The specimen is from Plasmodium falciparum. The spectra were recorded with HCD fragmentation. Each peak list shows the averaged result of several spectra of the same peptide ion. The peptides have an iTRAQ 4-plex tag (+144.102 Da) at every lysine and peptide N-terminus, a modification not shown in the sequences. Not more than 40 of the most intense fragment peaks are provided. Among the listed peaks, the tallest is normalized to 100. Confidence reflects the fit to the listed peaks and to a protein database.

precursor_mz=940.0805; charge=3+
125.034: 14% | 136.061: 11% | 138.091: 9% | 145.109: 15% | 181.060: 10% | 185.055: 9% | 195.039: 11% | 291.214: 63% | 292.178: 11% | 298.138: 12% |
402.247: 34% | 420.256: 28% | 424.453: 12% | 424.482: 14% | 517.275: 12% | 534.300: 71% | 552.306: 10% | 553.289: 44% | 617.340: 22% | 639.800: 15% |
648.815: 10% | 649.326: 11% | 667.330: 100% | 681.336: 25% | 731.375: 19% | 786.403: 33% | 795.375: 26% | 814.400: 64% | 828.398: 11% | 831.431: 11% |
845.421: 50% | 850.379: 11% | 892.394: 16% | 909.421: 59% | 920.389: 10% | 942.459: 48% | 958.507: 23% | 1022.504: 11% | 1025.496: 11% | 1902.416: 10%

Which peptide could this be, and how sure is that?
FFNNFQTDS[+79.9663]IDNEINNM[+15.9949]NEK (85%) or FFNNFQT[+79.9663]DSIDNEINNM[+15.9949]NEK (15%)
The fragments leave the site open.

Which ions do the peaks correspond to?
145.109 [tag ion]; 291.214 [y1]; 292.178 [b1]; 402.247 [y2-H2O]; 420.256 [y2]; 517.275 [y3-NH3]; 534.300 [y3]; 553.289 [b3]; 617.340 [y4-CH4SO]; 649.326 [b4-H2O]; 667.330 [b4]; 681.336 [y4]; 731.375 [y5-CH4SO]; 786.403 [a5]; 795.375 [y5]; 814.400 [b5]; 845.421 [y6-CH4SO]; 892.394 [y6-NH3]; 909.421 [y6]; 942.459 [b6]; 958.507 [y7-CH4SO]; 1022.504 [y7]; 1025.496 [b7-H2O]